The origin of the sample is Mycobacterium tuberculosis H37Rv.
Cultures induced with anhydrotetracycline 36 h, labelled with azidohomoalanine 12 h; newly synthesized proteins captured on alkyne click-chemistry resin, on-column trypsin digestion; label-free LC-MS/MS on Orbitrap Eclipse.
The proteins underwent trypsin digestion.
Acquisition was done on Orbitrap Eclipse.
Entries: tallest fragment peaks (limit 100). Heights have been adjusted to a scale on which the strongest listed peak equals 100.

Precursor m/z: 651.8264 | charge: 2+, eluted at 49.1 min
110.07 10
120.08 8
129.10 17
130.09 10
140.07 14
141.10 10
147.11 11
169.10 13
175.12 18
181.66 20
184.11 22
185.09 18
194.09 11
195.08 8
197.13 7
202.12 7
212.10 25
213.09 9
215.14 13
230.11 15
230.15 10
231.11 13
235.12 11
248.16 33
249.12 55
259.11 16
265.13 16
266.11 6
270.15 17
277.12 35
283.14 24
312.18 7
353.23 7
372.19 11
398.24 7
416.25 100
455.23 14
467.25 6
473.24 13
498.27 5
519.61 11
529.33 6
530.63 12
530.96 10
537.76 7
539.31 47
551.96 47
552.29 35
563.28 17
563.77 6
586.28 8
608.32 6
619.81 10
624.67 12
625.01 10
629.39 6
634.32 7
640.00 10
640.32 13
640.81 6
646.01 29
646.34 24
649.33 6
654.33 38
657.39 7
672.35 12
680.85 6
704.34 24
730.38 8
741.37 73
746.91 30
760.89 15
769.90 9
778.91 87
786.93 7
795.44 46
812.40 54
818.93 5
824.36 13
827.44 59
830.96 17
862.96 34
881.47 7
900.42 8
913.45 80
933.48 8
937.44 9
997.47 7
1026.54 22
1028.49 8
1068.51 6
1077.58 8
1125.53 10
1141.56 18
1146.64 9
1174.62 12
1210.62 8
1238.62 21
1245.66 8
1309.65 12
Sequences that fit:
#1 EFLTASN(deam)GAVHR 99%
Modified residues: deamidation on N7; Monoisotopic mass: 1301.6364 Da; Share of listed intensity explained: 27%; Bonds covered: 8 of 11; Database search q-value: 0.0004; Residues the ladder does not order: E1-F2, G8-V10
Labelled peaks:
175.12,y1
312.18,y2
539.31,y5
654.33,y6
741.37,y7
812.40,y8
913.45,y9
1026.54,y10
277.12,b2
259.11,b2-H2O
372.19,b3-H2O
473.24,b4-H2O
249.12,a2
110.07,immonium H
120.08,immonium F